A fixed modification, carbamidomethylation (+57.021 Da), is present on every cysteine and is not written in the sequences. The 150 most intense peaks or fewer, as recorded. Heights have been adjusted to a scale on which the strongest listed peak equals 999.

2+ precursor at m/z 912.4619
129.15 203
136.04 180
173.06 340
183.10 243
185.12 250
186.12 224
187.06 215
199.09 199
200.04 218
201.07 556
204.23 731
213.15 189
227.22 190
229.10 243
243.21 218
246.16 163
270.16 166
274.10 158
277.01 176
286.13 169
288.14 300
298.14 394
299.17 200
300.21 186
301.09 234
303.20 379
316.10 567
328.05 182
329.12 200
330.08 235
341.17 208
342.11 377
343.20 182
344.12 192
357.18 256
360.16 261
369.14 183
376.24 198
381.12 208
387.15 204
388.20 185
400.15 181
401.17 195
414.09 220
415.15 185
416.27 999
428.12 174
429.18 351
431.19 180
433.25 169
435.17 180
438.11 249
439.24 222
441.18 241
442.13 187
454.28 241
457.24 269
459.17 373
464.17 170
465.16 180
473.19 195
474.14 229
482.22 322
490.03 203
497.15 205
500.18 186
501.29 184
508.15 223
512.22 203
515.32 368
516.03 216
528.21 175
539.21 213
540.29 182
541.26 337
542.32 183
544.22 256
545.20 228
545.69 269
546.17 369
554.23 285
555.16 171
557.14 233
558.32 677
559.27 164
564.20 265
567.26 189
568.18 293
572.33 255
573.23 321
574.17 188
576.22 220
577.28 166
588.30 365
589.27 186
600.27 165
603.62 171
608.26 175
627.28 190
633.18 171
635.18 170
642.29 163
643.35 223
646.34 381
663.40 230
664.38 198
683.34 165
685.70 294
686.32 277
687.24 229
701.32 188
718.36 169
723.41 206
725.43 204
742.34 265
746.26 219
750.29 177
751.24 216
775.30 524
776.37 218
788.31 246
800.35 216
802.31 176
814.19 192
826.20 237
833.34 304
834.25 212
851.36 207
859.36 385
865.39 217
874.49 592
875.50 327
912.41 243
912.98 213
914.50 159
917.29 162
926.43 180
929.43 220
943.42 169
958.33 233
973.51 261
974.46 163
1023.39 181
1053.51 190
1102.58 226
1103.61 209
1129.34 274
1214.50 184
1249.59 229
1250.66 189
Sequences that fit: {"VTDASTM[Oxidation]EVVEMVLVGK": "99%"}
Calculated mass: 1822.9056 Da; Mass error: +2.0 ppm; Matched intensity: 26%; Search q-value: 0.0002; Precursor neutral mass: 1822.909 Da; Order not shown by the fragments: V1-T2, G16-K17
Interpreted peaks:
* 416.27 = y4
* 204.23 = y2
* 874.49 = y8
* 316.10 = b3
* 201.07 = b2
* 775.30 = y7
* 298.14 = b3-H2O
* 646.34 = y6
* 303.20 = y3
* 515.32 = y5
* 173.06 = a2
* 875.50 = y8 M+1
* 833.34 = b8-H2O
* 288.14 = a3
* 973.51 = y9
* 183.10 = b2-H2O
* 557.14 = b6-H2O
* 474.14 = b5
* 1249.59 = y11
* 1102.58 = y10
* 776.37 = y7 M+1
* 851.36 = b8
* 387.15 = b4
* 1250.66 = y11 M+1
* 369.14 = b4-H2O
* 286.13 = y3-NH3
* 974.46 = y9 M+1

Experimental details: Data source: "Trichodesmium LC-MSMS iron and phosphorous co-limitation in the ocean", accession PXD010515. The sample originates from Trichodesmium erythraeum IMS101. The sample: strain: IMS101. Protease used: trypsin. Spectra from Orbitrap Fusion. Expect fragment mass errors of up to 0.5 m/z.